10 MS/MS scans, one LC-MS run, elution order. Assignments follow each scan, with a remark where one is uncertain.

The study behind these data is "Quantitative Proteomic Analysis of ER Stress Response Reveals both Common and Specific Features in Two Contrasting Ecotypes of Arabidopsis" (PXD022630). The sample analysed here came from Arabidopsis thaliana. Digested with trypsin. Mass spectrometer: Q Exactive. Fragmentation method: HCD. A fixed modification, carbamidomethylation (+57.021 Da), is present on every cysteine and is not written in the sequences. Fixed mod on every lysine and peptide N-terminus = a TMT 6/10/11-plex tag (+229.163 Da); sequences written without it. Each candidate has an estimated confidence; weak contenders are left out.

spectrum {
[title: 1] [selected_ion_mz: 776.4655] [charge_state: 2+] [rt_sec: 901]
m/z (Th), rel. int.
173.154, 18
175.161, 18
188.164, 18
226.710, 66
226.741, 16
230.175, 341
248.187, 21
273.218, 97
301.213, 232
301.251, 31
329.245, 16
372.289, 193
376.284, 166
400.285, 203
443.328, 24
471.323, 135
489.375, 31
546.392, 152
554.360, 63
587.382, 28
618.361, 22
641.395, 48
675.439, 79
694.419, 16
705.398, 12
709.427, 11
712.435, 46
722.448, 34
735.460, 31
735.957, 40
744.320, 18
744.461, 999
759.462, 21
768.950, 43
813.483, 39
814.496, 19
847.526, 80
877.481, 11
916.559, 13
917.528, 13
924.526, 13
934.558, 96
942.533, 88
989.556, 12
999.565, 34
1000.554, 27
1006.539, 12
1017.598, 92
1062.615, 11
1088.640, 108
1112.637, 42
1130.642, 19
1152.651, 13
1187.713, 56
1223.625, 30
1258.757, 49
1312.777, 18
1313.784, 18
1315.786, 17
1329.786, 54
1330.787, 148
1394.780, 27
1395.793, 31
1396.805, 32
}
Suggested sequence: AVAM[Oxidation]SATEGLK (prob. 90%)
Protein match: ATP synthase subunit beta, chloroplastic (atpB, P19366)
Peaks accounted for:
376.28 → y1
489.38 → y2
546.39 → y3
675.44 → y4
847.53 → y6
934.56 → y7
301.21 → b1
400.29 → b2
471.32 → b3
618.36 → b4
705.40 → b5
877.48 → b7
1006.54 → b8
759.46 → y5-NH3
916.56 → y7-H2O
917.53 → y7-NH3
1017.60 → y8-CH4SO
1088.64 → y9-CH4SO
1187.71 → y10-CH4SO
554.36 → b4-CH4SO
641.40 → b5-CH4SO
712.44 → b6-CH4SO
813.48 → b7-CH4SO
942.53 → b8-CH4SO
999.57 → b9-CH4SO
1112.64 → b10-CH4SO
273.22 → a1
372.29 → a2
443.33 → a3
744.46 → parent-CH4SO 2+
230.18 → intact tag
814.50 → b7-CH4SO 13C
1000.55 → b9-CH4SO 13C

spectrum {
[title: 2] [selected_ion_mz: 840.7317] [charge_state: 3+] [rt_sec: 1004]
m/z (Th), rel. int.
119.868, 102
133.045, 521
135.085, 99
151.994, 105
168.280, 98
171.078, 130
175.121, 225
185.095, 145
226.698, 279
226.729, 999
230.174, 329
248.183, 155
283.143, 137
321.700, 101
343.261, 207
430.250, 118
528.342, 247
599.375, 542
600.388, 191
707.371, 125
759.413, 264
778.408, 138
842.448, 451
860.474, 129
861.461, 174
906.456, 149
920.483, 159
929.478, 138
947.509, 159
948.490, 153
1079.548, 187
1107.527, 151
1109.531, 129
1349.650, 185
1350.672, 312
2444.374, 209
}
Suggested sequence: LQGACTSCPSSSTTM[Oxidation]TMGIER (prob. 45%); alternatively LQGACTSCPSSSTTMTM[Oxidation]GIER (prob. 45%)
Localization is not certain.
Peaks accounted for (first sequence):
175.12 → y1
343.26 → b1
528.34 → b3
599.38 → b4
759.41 → b5
860.47 → b6
947.51 → b7
1107.53 → b8
1349.65 → y13-CH4SO
842.45 → b6-H2O
929.48 → b7-H2O
133.05 → imm(C(cam))
230.17 → intact tag
600.39 → b4 13C

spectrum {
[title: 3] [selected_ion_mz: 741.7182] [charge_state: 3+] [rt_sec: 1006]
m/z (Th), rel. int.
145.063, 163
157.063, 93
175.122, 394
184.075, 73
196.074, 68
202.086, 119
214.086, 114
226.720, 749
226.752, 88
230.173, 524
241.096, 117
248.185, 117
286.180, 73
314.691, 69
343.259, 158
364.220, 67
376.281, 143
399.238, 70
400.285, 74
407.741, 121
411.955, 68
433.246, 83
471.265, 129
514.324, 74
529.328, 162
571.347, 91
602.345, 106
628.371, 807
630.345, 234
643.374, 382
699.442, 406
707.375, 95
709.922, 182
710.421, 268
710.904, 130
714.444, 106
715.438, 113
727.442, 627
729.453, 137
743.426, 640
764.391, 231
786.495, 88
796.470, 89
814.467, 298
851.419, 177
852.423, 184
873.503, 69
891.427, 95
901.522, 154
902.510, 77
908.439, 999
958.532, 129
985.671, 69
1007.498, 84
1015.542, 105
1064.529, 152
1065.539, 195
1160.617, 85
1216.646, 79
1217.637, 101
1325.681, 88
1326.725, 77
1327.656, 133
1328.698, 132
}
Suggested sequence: LGGGGGVSSGGGSGVGSGSSNMLR (prob. 99%)
Peaks accounted for:
175.12 → y1
707.38 → y6
764.39 → y7
851.42 → y8
908.44 → y9
1007.50 → y10
1064.53 → y11
343.26 → b1
400.29 → b2
514.32 → b4
571.35 → b5
628.37 → b6
727.44 → b7
814.47 → b8
901.52 → b9
958.53 → b10
1015.54 → b11
1216.65 → b14
891.43 → y9-NH3
796.47 → b8-H2O
699.44 → a7
873.50 → a9
145.06 → int SG
184.08 → int SN-H2O
202.09 → int SN
230.17 → intact tag
852.42 → y8 13C
902.51 → b9 13C
1065.54 → y11 13C
1217.64 → b14 13C

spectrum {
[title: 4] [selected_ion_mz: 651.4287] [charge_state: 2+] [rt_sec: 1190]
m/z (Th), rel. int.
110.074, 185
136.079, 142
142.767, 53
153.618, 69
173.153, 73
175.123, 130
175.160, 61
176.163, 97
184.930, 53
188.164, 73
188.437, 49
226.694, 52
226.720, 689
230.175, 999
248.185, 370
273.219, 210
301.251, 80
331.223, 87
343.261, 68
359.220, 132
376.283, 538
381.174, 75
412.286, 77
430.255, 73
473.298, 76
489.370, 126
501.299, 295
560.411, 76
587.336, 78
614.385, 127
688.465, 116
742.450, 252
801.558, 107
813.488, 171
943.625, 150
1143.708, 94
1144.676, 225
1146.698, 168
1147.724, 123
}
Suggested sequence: EAAIQAIK (prob. 99%)
Peaks accounted for:
376.28 → y1
489.37 → y2
560.41 → y3
688.47 → y4
801.56 → y5
943.63 → y7
359.22 → b1
430.26 → b2
501.30 → b3
614.39 → b4
742.45 → b5
813.49 → b6
331.22 → a1
473.30 → a3
230.18 → intact tag

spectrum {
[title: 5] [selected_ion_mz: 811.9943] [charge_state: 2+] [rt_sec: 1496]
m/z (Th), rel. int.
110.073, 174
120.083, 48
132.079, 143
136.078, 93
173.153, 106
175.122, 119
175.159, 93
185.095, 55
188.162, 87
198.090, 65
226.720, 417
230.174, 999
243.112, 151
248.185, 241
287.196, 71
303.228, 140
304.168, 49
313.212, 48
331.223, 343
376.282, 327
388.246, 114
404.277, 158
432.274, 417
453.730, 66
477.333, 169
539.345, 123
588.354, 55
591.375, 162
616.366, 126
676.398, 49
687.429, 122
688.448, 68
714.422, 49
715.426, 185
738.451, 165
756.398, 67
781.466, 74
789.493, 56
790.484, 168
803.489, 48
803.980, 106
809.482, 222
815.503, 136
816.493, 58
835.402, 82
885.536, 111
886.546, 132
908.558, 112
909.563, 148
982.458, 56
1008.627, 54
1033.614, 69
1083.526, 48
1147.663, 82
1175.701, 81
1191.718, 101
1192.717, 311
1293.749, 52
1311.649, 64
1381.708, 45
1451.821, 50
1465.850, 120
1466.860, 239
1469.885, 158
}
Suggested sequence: TTPSVVAFNTK (prob. 99%)
Peaks accounted for:
376.28 → y1
477.33 → y2
591.38 → y3
738.45 → y4
809.48 → y5
908.56 → y6
1191.72 → y9
331.22 → b1
432.27 → b2
616.37 → b4
715.43 → b5
885.54 → b7
303.23 → a1
404.28 → a2
687.43 → a5
803.49 → parent-NH3 2+
120.08 → imm(F)
230.17 → intact tag

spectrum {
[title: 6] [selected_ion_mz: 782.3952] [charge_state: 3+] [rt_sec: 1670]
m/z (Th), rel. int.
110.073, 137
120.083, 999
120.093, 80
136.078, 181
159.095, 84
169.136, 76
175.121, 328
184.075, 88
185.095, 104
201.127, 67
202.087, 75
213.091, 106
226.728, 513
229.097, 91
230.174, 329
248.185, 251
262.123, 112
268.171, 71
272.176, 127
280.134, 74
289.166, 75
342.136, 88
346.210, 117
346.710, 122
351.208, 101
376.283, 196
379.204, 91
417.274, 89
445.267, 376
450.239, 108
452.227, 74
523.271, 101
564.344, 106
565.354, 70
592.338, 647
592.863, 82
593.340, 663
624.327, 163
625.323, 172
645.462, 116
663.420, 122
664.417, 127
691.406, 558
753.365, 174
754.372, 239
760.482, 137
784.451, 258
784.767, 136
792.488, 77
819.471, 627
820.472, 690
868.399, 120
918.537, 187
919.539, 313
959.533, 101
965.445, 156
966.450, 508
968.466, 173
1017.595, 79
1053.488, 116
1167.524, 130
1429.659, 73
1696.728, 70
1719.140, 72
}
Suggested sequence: SQFVQVFNNSPDETAYNR (prob. 99%)
Peaks accounted for:
175.12 → y1
289.17 → y2
452.23 → y3
523.27 → y4
753.37 → y6
868.40 → y7
965.45 → y8
445.27 → b2
592.34 → b3
691.41 → b4
819.47 → b5
918.54 → b6
417.27 → a2
564.34 → a3
663.42 → a4
342.14 → int PDE
120.08 → imm(F)
136.08 → imm(Y)
230.17 → intact tag
565.35 → a3 13C

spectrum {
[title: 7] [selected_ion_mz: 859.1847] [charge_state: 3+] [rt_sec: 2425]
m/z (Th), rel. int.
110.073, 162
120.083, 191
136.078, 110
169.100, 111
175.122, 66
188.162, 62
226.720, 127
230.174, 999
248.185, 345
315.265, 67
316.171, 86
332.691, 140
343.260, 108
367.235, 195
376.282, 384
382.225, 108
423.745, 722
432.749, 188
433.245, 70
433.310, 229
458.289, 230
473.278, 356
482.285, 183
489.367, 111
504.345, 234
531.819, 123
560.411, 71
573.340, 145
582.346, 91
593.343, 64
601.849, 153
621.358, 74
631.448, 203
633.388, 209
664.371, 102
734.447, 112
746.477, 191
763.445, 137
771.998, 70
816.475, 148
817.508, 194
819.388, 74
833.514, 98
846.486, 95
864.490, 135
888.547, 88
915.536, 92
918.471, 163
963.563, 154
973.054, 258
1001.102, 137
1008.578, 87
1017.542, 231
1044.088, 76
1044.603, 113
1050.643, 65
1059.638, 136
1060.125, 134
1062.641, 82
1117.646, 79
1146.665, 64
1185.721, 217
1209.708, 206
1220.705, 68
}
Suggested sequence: LDYLVSSRPTAVNLADAALK (prob. 99%)
Peaks accounted for:
376.28 → y1
489.37 → y2
560.41 → y3
631.45 → y4
746.48 → y5
817.51 → y6
1059.64 → y18 2+
343.26 → b1
458.29 → b2
621.36 → b3
734.45 → b4
833.51 → b5
582.35 → b8 2+
915.54 → b15 2+
973.05 → b16 2+
1008.58 → b17 2+
1044.09 → b18 2+
1146.67 → b8-NH3
573.34 → b8-H2O 2+
315.27 → a1
136.08 → imm(Y)
230.17 → intact tag
1044.60 → b18 2+ 13C
1060.13 → y18 2+ 13C
Likely also present: HPEAVTVVTGIVGCAGLKPTVAAIEAGK (4+, m/z 859.01): y2 433.31, y3 504.35, b3 593.34, y4 633.39, b4 664.37, b5 763.45, b6 864.49, y7 888.55, b7 963.56, b8 1062.64, y10 1185.72, b10 1220.71

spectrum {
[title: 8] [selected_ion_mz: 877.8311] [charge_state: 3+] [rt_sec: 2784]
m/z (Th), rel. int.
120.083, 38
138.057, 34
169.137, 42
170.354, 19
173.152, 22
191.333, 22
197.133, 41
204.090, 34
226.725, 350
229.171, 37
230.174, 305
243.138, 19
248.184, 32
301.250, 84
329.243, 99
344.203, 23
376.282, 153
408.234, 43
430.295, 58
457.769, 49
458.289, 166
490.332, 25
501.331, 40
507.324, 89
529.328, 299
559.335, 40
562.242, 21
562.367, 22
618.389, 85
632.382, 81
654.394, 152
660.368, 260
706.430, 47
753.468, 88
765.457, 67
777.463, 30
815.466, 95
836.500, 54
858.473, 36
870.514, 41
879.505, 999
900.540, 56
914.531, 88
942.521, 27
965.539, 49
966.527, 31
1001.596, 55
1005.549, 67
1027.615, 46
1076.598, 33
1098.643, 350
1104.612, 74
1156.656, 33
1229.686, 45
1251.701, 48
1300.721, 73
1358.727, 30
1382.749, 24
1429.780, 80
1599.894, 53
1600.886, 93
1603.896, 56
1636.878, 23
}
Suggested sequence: TVEQQVLESNPVLEAFGNAK (prob. 90%)
Peaks accounted for:
376.28 → y1
618.39 → y4
765.46 → y5
836.50 → y6
965.54 → y7
430.30 → b2
559.34 → b3
815.47 → b5
914.53 → b6
1027.62 → b7
1156.66 → b8
120.08 → imm(F)
230.17 → intact tag
966.53 → y7 13C

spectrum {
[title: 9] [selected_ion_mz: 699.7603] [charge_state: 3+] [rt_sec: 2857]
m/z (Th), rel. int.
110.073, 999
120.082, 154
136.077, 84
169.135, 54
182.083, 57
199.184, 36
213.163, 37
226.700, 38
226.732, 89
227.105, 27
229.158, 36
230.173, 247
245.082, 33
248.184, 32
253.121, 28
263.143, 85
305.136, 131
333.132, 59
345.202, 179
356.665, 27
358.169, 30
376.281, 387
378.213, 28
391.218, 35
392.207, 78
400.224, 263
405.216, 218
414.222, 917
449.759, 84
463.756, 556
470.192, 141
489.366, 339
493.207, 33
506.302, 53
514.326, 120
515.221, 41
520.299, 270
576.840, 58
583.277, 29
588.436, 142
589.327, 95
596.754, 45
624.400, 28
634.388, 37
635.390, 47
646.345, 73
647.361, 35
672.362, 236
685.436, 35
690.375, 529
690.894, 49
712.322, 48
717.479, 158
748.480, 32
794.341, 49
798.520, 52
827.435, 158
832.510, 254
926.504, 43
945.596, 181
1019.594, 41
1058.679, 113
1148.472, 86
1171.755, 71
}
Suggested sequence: DPFTHVLLLDEVIK (prob. 99%)
Peaks accounted for:
376.28 → y1
489.37 → y2
588.44 → y3
717.48 → y4
832.51 → y5
945.60 → y6
1058.68 → y7
1171.76 → y8
345.20 → b1
589.33 → b3
690.38 → b4
827.44 → b5
414.22 → b5 2+
926.50 → b6
463.76 → b6 2+
520.30 → b7 2+
576.84 → b8 2+
690.89 → b10 2+
672.36 → b4-H2O
405.22 → b5-H2O 2+
213.16 → int VL
245.08 → int DE
358.17 → int LDE
110.07 → imm(H)
120.08 → imm(F)
230.17 → intact tag

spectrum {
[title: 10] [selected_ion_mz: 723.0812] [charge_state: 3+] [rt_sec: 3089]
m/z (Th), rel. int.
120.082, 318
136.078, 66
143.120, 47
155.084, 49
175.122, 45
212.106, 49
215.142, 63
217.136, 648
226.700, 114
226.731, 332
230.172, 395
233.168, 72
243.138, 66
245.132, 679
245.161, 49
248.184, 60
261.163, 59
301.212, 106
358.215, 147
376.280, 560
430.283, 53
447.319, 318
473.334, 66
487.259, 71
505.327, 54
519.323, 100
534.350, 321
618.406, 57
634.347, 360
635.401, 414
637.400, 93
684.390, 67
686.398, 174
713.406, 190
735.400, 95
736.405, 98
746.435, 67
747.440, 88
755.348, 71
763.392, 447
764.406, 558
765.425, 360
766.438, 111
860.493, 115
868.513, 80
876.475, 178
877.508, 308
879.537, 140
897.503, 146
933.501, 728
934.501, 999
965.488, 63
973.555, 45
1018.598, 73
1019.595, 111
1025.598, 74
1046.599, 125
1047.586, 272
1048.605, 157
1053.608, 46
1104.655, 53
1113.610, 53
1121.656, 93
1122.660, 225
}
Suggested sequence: AFADELGIPFLETSAK (prob. 99%)
Peaks accounted for:
376.28 → y1
447.32 → y2
534.35 → y3
635.40 → y4
1121.66 → y8
860.49 → y14 2+
301.21 → b1
519.32 → b3
634.35 → b4
763.39 → b5
876.48 → b6
933.50 → b7
1046.60 → b8
746.44 → y5-H2O
735.40 → a5
1018.60 → a8
215.14 → int EL-CO
217.14 → int PF-CO
233.17 → int FL-CO
243.14 → int EL
245.13 → int PF
261.16 → int FL
358.22 → int IPF
487.26 → int PFLE
120.08 → imm(F)
230.17 → intact tag